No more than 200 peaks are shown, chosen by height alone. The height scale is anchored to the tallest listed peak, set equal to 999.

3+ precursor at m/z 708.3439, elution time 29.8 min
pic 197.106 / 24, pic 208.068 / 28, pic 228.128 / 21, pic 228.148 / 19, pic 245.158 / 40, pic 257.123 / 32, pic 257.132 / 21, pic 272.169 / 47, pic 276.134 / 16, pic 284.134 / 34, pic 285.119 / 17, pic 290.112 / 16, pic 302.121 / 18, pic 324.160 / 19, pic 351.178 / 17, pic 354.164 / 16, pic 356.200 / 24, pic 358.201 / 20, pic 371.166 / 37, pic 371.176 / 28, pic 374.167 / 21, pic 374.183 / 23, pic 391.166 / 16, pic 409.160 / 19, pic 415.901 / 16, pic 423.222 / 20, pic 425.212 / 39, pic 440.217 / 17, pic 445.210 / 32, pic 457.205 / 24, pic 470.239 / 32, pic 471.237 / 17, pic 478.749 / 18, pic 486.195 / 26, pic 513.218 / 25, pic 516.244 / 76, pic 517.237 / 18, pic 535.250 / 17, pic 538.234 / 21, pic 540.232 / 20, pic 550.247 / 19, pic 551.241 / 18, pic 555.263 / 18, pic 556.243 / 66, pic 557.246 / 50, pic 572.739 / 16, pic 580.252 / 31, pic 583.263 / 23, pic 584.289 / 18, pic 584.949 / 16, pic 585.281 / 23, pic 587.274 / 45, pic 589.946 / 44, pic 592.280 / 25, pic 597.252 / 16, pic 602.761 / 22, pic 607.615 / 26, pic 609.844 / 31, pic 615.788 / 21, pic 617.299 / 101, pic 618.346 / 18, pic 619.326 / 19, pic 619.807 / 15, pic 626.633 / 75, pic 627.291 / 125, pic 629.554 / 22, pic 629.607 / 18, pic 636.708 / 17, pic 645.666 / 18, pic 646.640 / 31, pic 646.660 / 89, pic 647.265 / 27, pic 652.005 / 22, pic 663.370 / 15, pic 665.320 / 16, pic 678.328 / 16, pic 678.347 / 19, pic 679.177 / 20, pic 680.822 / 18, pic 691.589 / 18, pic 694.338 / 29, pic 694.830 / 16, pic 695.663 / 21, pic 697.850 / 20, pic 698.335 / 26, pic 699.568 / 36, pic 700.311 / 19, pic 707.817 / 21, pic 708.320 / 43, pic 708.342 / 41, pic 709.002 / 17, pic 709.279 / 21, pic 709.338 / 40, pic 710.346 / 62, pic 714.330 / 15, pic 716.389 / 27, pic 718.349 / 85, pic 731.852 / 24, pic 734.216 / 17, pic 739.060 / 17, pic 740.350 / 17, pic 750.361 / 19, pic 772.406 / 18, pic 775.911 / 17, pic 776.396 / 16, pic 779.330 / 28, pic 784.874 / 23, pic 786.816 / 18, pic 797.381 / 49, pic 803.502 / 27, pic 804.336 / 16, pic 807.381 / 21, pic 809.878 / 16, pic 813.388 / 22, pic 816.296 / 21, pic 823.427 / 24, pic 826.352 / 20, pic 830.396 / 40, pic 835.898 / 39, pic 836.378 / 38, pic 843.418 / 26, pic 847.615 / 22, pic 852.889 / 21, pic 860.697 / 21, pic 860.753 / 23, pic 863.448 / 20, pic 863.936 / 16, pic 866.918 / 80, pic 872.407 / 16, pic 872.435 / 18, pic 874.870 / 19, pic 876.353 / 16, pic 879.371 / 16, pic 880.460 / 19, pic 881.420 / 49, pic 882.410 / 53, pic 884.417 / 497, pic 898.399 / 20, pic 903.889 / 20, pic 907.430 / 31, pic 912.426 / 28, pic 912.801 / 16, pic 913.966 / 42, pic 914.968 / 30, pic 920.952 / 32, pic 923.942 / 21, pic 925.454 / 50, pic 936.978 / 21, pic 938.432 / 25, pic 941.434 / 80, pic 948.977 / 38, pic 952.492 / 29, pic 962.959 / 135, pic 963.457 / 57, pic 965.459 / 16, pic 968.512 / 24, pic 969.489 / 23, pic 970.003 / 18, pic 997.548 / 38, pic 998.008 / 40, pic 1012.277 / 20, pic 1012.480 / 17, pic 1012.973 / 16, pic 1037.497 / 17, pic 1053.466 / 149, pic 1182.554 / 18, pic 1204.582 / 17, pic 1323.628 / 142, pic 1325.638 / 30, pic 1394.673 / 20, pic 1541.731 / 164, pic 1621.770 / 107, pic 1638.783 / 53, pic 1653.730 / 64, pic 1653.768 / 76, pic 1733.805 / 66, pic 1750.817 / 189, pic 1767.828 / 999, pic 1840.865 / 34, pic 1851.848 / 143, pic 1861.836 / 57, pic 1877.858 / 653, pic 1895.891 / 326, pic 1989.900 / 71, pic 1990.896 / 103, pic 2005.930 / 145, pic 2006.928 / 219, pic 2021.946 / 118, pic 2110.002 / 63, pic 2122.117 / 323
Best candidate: VQQPEFAAAKDGYTFVSHQ (firm, 99%)
PTMs: none | Elemental formula: C96H139N25O30 | Monoisotopic mass: 2122.0120 Da | Intensity explained: 46% | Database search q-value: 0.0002 | Protein match: Isocitrate lyase (aceA, P0A9G6) | Cleavage: one end was not made by the enzyme | Residues whose order the peaks leave open: A8-K10, H18-Q19
Fragment matches:
internal QQ: 257.123
y2: 284.134
y3: 371.166
internal PEF: 374.167
internal PEFA: 445.210
y4: 470.239
internal FVSH: 471.237
internal PEFAA: 516.244
b11-H2O^2: 584.289
y16^3: 589.946
y5: 617.299
b13-H2O^2: 694.338
b13-NH3^2: 694.830
precursor^3: 708.342
y6: 718.349
y15^2: 835.898
y7: 881.420
y16^2: 884.417
y8: 938.432
y18^2: 1012.480
y18^2 13C: 1012.973
y9: 1053.466
y12: 1323.628
y13: 1394.673
y14: 1541.731
b15: 1653.768
y16-NH3: 1750.817
y16: 1767.828
y17-H2O: 1877.858
y17: 1895.891
y18-H2O: 2005.930
y18-NH3: 2006.928

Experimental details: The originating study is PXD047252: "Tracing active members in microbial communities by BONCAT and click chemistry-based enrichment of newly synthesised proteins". The study's record names Saccharomyces cerevisiae and Escherichia coli str. K-12 substr. W3110. Experimental condition: extract: newly synthesised protein eluate (amino acid-blocked streptavidin beads). Digestion: trypsin. The measurements were made on Bruker Daltonics timsTOF series.